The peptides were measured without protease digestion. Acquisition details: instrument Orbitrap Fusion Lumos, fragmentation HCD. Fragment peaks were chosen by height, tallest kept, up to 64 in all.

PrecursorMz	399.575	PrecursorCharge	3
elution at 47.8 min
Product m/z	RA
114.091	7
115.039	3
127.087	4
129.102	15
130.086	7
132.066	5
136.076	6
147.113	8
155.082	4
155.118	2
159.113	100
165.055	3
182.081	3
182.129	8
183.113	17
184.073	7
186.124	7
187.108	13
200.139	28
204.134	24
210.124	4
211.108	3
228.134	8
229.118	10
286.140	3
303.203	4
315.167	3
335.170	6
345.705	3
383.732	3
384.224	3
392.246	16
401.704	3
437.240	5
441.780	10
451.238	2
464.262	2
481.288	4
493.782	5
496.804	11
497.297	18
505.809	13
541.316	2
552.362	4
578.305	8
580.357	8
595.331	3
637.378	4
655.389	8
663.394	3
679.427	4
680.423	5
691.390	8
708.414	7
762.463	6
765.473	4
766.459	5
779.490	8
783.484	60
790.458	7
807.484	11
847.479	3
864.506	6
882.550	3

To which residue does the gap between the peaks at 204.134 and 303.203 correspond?
The residue matching the gap of 99.069 is valine (V), residue mass 99.068.

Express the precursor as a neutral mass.
A neutral mass of 1195.703 Da follows from (m/z − 1.00728) × 3.

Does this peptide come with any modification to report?
No, nothing to report.

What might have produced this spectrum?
{"SVQVPRNLVGK": "confident"}

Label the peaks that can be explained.
| m/z | ion |
|---|---|
| 159.113 | a2 |
| 783.484 | y7 |
| 200.139 | int VQ-CO |
| 204.134 | y2 |
| 497.297 | b9++ |
| 392.246 | y7++ |
| 129.102 | y1-H2O |
| 505.809 | y9++ |
| 187.108 | b2 |
| 441.780 | y8++ |
| 228.134 | int VQ |
| 580.357 | int PRNLV |
| 147.113 | y1 |
| 130.086 | y1-NH3 |
| 186.124 | y2-H2O |
| 766.459 | y7-NH3 |
| 637.378 | int PRNLVG |
| 303.203 | y3 |
| 481.288 | int QVPR |
| 882.550 | y8 |
| 315.167 | b3 |
| 383.732 | y7-NH3++ |
| 384.224 | int NLVG |

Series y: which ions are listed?
y1, y2, y3, y7, y8 and y9.

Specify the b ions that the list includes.
b2, b3 and b9.